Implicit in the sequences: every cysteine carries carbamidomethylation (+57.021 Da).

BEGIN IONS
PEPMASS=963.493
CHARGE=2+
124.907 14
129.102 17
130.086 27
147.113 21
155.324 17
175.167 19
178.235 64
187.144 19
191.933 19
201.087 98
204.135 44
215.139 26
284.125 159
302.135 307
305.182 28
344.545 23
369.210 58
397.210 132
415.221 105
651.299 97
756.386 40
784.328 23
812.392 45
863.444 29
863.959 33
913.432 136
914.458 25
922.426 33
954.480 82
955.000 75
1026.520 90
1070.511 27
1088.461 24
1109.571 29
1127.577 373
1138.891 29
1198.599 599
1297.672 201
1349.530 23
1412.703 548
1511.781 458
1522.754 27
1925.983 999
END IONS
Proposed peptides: no reliable match
Measured neutral mass: 1924.971 Da

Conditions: Species in the dataset: Spodoptera frugiperda and Trichoplusia ni. Experimental condition: strain: High Five; material: cells; extract: tryptic peptides, high pH reversed-phase prefractionated; method: MaxQuant Andromeda peak list, HCD FTMS. Proteins were digested with trypsin. Charge deconvolution was applied to those fragments whose charge was readable.